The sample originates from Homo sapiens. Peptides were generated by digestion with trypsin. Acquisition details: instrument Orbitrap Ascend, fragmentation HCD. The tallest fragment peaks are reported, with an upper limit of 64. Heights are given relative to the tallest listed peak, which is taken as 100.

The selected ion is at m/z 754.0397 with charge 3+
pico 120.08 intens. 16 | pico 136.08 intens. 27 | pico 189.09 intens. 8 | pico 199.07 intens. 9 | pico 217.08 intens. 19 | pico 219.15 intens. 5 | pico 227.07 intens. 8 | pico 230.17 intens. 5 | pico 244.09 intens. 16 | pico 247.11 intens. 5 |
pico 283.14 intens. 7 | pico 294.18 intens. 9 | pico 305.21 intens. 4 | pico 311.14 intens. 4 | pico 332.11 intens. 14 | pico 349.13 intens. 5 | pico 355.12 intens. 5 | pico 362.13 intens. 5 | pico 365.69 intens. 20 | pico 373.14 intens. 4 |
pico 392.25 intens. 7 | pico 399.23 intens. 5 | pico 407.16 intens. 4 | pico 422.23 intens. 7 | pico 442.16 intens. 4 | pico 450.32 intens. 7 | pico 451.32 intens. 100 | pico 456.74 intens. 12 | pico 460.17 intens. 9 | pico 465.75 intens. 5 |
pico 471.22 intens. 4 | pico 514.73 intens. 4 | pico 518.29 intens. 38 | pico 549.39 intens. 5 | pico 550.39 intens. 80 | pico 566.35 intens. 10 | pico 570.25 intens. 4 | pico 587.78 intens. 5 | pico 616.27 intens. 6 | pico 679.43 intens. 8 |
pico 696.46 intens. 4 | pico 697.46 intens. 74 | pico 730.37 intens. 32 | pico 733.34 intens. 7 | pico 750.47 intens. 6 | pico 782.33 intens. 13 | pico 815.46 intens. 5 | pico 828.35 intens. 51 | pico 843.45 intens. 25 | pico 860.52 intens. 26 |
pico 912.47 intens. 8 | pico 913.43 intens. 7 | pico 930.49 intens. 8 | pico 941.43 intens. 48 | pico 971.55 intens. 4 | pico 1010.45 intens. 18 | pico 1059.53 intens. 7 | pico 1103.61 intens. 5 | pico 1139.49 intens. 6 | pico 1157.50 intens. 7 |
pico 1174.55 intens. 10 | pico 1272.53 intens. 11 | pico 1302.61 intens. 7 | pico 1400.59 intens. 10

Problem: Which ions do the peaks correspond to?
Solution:
ion	m/z
y1	451.32
y2	550.39
y3	697.46
y4	860.52
y6	1103.61
b1	392.25
b3	616.27
b5	828.35
b6	941.43
b8	1157.50
b9	1272.53
b10	1400.59
y5-NH3	971.55
b3-H3PO4	518.29
b5-H3PO4	730.37
b6-H3PO4	843.45
b7-H3PO4	930.49
b7-H2O	1010.45
b8-H3PO4	1059.53
b8-H2O	1139.49
b9-H3PO4	1174.55
b10-H3PO4	1302.61
a6	913.43
internal SE-CO	189.09
internal SE-H2O	199.07
internal SE	217.08
internal DQ	244.09
internal YF-CO	283.14
internal YF	311.14
internal SED	332.11
internal EDQ-H2O	355.12
internal EDQ	373.14
internal DQY	407.16
internal SEDQ	460.17
imm(F)	120.08
imm(Y)	136.08
tag ion	305.21

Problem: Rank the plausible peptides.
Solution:
1) (tmtpro)-SGS(ph)PDLSEDQYFVK(tmtpro) | highly likely

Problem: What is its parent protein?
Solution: GRB2-associated and regulator of MAPK protein 1 (GAREM1, Q9H706), residues 757 to 770.